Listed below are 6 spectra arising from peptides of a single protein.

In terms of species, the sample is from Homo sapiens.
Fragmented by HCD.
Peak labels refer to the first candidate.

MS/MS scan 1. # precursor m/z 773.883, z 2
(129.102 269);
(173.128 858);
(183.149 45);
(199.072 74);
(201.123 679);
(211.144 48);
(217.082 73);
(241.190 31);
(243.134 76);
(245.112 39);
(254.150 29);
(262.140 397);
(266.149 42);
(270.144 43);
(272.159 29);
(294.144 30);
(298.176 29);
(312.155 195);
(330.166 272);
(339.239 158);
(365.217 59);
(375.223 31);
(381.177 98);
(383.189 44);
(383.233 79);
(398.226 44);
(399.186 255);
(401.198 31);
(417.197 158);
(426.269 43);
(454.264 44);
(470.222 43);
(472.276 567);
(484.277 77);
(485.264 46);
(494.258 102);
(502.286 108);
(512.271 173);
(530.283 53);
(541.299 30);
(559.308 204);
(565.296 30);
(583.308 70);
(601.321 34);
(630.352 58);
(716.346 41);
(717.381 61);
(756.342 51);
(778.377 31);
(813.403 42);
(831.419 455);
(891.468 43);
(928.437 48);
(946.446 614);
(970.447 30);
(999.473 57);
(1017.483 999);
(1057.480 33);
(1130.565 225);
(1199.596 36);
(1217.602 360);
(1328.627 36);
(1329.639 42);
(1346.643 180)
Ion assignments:
173.128 a2
183.149 internal PI-28
199.072 internal ES-18
201.123 b2
211.144 internal PI
217.082 internal ES
243.134 internal LE
245.112 y2-17
254.150 internal SLA-18
262.140 y2
272.159 internal SLA
298.176 internal SPI
312.155 b3-18
330.166 b3
339.239 internal PIK
375.223 y3
399.186 b4-18
417.197 b4
426.269 internal SPIK
454.264 y4-18
472.276 y4
502.286 a5
512.271 b5-18
530.283 b5
541.299 y5-18
559.308 y5
583.308 b6-18
601.321 b6
716.346 b7
717.381 y7
813.403 y9-18
831.419 y9
928.437 y10-18
946.446 y10
970.447 b11-18
999.473 y11-18
1017.483 y11
1057.480 b12-18
1130.565 y12
1199.596 y13-18
1217.602 y13
1328.627 y14-18
1329.639 y14-18 13C
1346.643 y14
Assignment: SLESLADGGSASPIKD (0.99)

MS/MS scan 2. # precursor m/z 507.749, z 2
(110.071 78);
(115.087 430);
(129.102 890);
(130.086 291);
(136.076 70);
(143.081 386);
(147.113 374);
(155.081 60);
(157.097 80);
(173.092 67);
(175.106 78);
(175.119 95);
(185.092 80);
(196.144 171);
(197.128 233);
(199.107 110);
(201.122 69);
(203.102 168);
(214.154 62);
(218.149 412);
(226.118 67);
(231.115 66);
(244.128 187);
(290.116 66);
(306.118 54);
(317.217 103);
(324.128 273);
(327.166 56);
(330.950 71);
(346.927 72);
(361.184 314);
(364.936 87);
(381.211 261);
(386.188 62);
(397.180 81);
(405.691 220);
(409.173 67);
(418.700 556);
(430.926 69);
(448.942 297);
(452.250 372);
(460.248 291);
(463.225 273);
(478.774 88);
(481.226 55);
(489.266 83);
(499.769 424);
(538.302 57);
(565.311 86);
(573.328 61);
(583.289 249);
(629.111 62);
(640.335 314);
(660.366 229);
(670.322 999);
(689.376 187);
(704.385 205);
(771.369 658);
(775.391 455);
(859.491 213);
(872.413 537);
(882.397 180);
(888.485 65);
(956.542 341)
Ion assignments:
115.087 a2
129.102 y1-18
130.086 y1-17
136.076 immonium Y
143.081 b2
147.113 y1
155.081 internal AT-18
173.092 internal AT
175.106 internal TT-28
185.092 internal TT-18
201.122 y2-17
203.102 internal TT
218.149 y2
226.118 b3-18
244.128 b3
290.116 internal SMA
327.166 b4-18
381.211 y3
386.188 y7^2+
452.250 y4
463.225 y9-18^2+
583.289 y5
670.322 y6
771.369 y7
872.413 y8
Assignment: AATTSMAYAK (0.99)

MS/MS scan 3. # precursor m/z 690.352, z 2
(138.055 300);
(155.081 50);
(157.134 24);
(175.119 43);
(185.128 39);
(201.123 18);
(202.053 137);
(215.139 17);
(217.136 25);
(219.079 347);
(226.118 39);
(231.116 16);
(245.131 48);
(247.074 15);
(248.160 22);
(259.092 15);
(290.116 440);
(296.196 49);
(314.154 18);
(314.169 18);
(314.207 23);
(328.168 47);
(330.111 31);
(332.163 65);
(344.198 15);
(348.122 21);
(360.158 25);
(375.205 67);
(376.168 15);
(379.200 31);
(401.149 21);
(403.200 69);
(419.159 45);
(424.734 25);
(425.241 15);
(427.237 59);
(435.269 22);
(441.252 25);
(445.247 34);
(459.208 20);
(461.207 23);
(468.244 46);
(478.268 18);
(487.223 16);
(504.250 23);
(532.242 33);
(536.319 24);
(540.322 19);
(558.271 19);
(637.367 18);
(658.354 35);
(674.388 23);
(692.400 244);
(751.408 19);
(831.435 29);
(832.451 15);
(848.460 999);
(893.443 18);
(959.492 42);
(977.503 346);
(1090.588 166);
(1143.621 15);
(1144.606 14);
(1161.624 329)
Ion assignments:
155.081 b2-64
157.134 internal AL-28
175.119 y1
185.128 internal AL
219.079 b2
226.118 b3-64
290.116 b3
314.169 internal ALE
332.163 internal M[Oxidation]AL
375.205 a4
403.200 b4
424.734 y7^2+
435.269 y3
461.207 internal M[Oxidation]ALE
468.244 b5-64
504.250 a5
532.242 b5
536.319 y4
637.367 y5
658.354 prec-64^2+
751.408 y6
831.435 y7-17
848.460 y7
959.492 y8-18
977.503 y8
1090.588 y9
1143.621 y10-18
1144.606 y10-17
1161.624 y10
Assignment: AM[Oxidation]ALEPNTTFLR (0.99)

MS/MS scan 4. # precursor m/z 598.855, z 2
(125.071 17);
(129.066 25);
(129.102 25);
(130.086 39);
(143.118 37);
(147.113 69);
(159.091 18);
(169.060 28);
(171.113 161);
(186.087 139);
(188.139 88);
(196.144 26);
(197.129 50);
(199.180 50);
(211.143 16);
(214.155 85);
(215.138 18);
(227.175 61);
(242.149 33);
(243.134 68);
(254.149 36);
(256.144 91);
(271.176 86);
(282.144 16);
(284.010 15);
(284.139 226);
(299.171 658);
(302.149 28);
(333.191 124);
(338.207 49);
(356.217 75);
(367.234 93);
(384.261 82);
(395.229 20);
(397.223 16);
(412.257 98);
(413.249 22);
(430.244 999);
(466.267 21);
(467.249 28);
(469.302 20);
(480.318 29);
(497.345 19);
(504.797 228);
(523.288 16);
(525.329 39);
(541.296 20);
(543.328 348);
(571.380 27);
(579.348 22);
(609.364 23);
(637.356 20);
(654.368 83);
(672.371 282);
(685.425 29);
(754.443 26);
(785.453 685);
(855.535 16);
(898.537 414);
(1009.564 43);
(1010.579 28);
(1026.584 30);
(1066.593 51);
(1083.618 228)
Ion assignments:
129.102 y1-18
130.086 y1-17
143.118 a2
147.113 y1
159.091 immonium W
171.113 b2
186.087 internal GQ
199.180 internal IL-28
211.143 internal LP
214.155 internal QI-28
215.138 internal LE-28
227.175 internal IL
242.149 internal QI
243.134 internal LE
256.144 internal PW-28
271.176 a3
282.144 b3-17
284.139 internal PW
299.171 b3
333.191 y2
338.207 internal ILE-18
356.217 internal ILE
384.261 a4
395.229 b4-17
397.223 internal LPW
412.257 b4
430.244 y3
469.302 internal ILEL
504.797 y8-18^2+
543.328 y4
637.356 b6-17
672.371 y5
785.453 y6
898.537 y7
1009.564 y8-17
1066.593 y9-17
1083.618 y9
Assignment: LGQILELPWK (0.99)

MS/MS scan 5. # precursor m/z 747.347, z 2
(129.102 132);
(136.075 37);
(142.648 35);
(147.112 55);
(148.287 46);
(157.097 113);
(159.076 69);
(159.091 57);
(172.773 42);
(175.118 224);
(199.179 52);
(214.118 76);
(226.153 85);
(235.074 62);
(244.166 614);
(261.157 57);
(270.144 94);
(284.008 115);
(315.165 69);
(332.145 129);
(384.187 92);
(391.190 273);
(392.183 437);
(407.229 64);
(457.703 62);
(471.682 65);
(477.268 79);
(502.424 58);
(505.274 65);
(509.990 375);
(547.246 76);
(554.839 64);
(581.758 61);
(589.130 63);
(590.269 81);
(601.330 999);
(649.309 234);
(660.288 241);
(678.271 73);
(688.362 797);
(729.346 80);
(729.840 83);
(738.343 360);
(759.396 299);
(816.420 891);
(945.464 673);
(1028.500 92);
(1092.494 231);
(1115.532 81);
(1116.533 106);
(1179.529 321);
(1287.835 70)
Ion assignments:
129.102 a2
157.097 b2
159.076 internal GT
175.118 y1
214.118 b3
235.074 internal SM[Oxidation]
315.165 b4
384.187 b5-18
391.190 y3
581.758 y11-17^2+
590.269 y11^2+
601.330 y5
660.288 y13-18^2+
678.271 b7
688.362 y6
738.343 prec-18^2+
759.396 y7
816.420 y8
945.464 y9
1028.500 y10-64
1092.494 y10
1115.532 y11-64
1116.533 y11-64 13C
1179.529 y11
Assignment: GVGTSM[Oxidation]EGASPLSER (0.99)

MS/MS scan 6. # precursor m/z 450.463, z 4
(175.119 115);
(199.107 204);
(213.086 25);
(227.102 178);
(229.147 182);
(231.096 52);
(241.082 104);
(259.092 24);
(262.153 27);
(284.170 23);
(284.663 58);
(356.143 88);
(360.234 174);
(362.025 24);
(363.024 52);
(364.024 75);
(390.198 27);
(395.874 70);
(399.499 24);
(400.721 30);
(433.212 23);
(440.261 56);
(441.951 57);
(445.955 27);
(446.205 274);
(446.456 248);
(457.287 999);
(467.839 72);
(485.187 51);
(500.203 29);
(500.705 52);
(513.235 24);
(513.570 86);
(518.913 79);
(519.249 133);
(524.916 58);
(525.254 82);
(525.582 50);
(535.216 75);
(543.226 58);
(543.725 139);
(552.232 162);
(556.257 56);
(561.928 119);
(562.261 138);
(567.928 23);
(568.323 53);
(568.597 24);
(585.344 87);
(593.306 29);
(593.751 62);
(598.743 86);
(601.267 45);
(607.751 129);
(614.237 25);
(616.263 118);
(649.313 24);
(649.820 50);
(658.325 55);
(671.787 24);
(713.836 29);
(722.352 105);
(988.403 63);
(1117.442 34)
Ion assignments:
175.119 y1
199.107 a2
227.102 b2
229.147 y4^2+
231.096 internal EE-28
241.082 internal EE-18
259.092 internal EE
284.663 y5-17^2+
356.143 b3
360.234 y3
395.874 y10^3+
400.721 y7^2+
440.261 y4-17
445.955 prec-18^4+
446.205 prec-17^4+
446.456 prec-17^4+ 13C
457.287 y4
485.187 b4
500.203 b8^2+
524.916 y13^3+
525.254 y13^3+ 13C
543.725 b9^2+
567.928 y14^3+
568.323 y5-17
585.344 y5
593.306 y10^2+
598.743 b10-18^2+
607.751 b10^2+
649.313 y11-17^2+
713.836 y12-17^2+
722.352 y12^2+
Assignment: PEEEENRDSQQPGKR (0.99)

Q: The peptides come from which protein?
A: Fanconi anemia group E protein (FANCE, Q9HB96).

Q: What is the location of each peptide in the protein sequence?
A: GVGTSMEGASPLSER (145-159), PEEEENRDSQQPGKR (186-200), SLESLADGGSASPIKD (238-253), LGQILELPWK (438-447), AATTSMAYAK (482-491), AMALEPNTTFLR (513-524).

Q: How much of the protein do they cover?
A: Residue count: 78 covered of 536 total (15%).